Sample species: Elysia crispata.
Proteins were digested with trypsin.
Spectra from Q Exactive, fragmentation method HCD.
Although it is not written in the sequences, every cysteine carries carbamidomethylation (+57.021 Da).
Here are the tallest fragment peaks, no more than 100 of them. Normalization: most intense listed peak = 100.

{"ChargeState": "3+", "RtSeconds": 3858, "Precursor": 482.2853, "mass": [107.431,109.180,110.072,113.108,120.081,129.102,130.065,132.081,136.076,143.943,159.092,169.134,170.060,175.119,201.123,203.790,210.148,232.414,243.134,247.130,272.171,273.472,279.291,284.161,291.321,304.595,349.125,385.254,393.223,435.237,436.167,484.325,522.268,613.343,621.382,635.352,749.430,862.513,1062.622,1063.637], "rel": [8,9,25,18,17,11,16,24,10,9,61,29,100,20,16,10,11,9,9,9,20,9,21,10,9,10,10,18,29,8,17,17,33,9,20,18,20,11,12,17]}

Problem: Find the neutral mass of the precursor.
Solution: With 1.00728 as the proton mass, (m/z − 1.00728) × 3 = 1443.834 Da.

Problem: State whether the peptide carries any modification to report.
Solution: No, none to report.

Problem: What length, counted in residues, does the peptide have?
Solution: Its length is 12 residues.

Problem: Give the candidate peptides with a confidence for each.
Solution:
1. WPVSLLQHVLPR, secure

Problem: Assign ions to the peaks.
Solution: 159.092: imm(W), 110.072: imm(H), 749.430: y6, 272.171: y2, 621.382: y5, 175.119: y1, 385.254: y3, 484.325: y4, 1062.622: y9, 862.513: y7, 284.161: int(PVS)

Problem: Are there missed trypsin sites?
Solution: None present.

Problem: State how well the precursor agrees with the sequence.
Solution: m/z (calc) = 482.2856; error = -0.7 ppm.